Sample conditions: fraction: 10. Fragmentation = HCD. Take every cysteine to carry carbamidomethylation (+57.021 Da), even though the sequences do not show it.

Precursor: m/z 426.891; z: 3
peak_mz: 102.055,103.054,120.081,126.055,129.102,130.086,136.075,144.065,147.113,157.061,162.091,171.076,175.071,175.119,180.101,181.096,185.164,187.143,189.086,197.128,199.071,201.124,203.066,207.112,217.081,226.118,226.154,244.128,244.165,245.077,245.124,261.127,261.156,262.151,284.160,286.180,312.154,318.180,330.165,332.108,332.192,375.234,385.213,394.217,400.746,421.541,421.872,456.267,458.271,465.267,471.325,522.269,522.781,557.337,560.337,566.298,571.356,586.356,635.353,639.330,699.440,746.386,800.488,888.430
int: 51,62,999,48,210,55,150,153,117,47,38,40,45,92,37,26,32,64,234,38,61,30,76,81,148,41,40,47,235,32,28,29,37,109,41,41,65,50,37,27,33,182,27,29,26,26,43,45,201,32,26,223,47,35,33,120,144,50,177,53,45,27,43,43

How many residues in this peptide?
11 residues.

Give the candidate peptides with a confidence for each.
  FSDETLDKVPK [high, 99%]

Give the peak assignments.
102.055  immonium E
120.081  immonium F
129.102  y(1)-H2O
130.086  y(1)-NH3
147.113  y(1)
207.112  a(2)
226.154  y(2)-H2O
244.165  y(2)
312.154  internal TLD-H2O
330.165  internal TLD
332.108  internal SDE
400.746  y(7)++
456.267  y(8)-H2O++
465.267  y(8)++
471.325  y(4)
522.781  y(9)++
566.298  y(10)++
586.356  y(5)
699.440  y(6)
800.488  y(7)

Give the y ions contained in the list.
y1, y2, y4, y5, y6, y7, y8, y9 and y10.

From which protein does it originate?
Spondin-1 (SPON1, Q9HCB6), residues 29 to 39.

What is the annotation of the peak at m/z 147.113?
You are looking at y(1) at m/z 147.113, which corresponds to the last residue (K), charge 1+.